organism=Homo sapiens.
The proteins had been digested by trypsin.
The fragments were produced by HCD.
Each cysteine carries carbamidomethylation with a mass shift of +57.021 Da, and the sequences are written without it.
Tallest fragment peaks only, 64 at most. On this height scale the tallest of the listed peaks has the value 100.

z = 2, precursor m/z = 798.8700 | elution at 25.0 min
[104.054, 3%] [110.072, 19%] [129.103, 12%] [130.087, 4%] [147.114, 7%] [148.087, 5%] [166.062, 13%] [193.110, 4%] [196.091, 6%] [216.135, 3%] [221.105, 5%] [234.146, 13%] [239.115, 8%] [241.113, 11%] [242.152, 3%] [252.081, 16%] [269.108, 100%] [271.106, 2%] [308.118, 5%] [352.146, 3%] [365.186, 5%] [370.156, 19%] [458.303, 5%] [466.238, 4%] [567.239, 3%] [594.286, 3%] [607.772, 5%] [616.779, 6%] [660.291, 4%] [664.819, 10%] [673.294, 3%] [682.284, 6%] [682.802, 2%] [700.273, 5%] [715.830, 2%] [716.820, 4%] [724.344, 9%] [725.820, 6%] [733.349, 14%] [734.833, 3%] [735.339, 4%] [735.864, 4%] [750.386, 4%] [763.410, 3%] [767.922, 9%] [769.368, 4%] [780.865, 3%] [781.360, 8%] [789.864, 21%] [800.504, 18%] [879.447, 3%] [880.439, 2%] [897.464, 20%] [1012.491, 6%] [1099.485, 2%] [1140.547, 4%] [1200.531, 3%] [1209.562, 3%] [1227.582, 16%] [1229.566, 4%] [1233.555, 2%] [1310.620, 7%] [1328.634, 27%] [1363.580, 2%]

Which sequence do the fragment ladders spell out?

The precursor at m/z 798.8700 with charge 2+ has a neutral mass of 1595.725 Da.

Start at 19.018 (water plus a proton) and follow the y series from the C-terminus:
y1 147.114: +128.096 = K
y2 234.146: +87.032 = S
y3 365.186: +131.040 = M
y4 466.238: +101.052 = T
y5 594.286: +128.048 = Q
y6 750.386: +156.100 = R
y7 897.464: +147.078 = F
y8 1012.491: +115.027 = D
y9 1140.547: +128.056 = Q
y10 1227.582: +87.035 = S
y11 1328.634: +101.052 = T
MH+ exceeds the last y ion by 268.10, corresponding to a mass that would fit H + M

Here is the b series, read from the N-terminus and starting from a proton (1.007):
b2 269.108: +268.101 = a mass that would fit H + M
b3 370.156: +101.048 = T
b? 700.273: +330.117 = a gap that this step does not resolve
b? 1363.580: +663.307 = a gap that this step does not resolve
From the last b ion up to MH+ less water: 215.14 = a mass that would fit K + S

Sequence with mass gaps: <gap 268.101>TSQDFRQTMSK.

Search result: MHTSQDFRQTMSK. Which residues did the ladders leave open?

- MH: calculated 268.099, observed 268.101
Its calculated mass is 1595.718 Da, and the precursor gives 1595.725.

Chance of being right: 99%
Peak assignments: 147.114 = y1 | 234.146 = y2 | 365.186 = y3 | 466.238 = y4 | 594.286 = y5 | 750.386 = y6 | 897.464 = y7 | 1012.491 = y8 | 1140.547 = y9 | 1227.582 = y10 | 1328.634 = y11 | 664.819 = y11++ | 733.349 = y12++ | 269.108 = b2 | 370.156 = b3 | 700.273 = b6 | 616.779 = b10++ | 1363.580 = b11 | 725.820 = b12++ | 129.103 = y1-H2O | 130.087 = y1-NH3 | 216.135 = y2-H2O | 879.447 = y7-H2O | 880.439 = y7-NH3 | 1209.562 = y10-H2O | 1310.620 = y11-H2O | 724.344 = y12-H2O++ | 352.146 = b3-H2O | 567.239 = b5-H2O | 607.772 = b10-H2O++ | 673.294 = b11-H2O++ | 716.820 = b12-H2O++ | 241.113 = a2 | 789.864 = parent-H2O++ | 221.105 = int(HT-H2O) | 239.115 = int(HT) | 104.054 = M immonium | 110.072 = H immonium